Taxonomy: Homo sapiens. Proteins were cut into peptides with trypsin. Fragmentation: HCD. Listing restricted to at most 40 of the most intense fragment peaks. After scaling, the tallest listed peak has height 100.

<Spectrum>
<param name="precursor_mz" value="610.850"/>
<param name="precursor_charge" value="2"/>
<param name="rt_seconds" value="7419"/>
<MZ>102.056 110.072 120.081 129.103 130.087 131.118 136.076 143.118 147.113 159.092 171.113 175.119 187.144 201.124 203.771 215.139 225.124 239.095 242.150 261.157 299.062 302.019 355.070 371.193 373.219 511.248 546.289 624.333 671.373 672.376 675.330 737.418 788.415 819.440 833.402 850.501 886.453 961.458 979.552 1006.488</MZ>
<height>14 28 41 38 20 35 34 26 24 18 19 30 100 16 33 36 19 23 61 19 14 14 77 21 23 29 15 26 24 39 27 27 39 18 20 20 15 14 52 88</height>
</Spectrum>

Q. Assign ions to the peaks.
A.
147.113 y1
261.157 y2
511.248 y4
624.333 y5
737.418 y6
850.501 y7
979.552 y8
242.150 b2
371.193 b3
129.103 y1-H2O
130.087 y1-NH3
225.124 b2-NH3
102.056 Imm-E
136.076 Imm-Y

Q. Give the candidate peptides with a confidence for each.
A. LQELILSYNK 0.99
Probable co-eluting peptide: TLSMIEEEIR, charge 2, m/z 610.82; its peaks: y1 175.119, b2 215.139, y4 546.289, y5 675.330, y6 788.415, y8 1006.488